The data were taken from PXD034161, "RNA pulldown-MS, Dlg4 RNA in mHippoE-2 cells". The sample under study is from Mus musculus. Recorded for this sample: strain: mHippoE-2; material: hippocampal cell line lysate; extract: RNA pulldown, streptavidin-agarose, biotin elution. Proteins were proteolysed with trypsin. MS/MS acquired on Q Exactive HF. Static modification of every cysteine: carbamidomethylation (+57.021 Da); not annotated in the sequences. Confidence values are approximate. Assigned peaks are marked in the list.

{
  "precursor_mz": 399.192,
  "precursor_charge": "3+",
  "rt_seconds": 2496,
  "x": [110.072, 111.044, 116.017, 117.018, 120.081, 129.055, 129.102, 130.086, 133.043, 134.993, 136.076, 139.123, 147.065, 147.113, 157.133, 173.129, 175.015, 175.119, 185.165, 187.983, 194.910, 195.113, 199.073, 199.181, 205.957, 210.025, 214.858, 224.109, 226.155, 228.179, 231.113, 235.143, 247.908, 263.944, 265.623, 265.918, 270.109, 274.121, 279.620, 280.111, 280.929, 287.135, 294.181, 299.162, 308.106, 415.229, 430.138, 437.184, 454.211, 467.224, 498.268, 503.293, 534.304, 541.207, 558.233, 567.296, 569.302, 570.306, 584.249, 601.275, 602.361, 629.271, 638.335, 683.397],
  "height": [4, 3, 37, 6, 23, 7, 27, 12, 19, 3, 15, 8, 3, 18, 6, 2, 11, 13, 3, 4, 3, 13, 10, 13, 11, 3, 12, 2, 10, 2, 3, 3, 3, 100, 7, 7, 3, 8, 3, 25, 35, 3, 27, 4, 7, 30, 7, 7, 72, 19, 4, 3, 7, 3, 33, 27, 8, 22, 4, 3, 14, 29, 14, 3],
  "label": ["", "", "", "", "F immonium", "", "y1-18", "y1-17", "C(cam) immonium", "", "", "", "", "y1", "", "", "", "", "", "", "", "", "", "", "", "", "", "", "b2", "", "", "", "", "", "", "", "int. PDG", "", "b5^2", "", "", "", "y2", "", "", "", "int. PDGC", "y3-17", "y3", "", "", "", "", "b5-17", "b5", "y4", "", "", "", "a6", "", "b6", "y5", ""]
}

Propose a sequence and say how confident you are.
#1 KPDGCAICFK	99%

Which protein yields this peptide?
Protein angel homolog 2 (Angel2, Q8K1C0), residues 250 to 259.

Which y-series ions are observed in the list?
y1, y2, y3, y4 and y5.

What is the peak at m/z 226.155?
Assignment for m/z 226.155: b2, i.e. the first 2 residues (KP), charge 1+.

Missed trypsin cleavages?
No site was missed.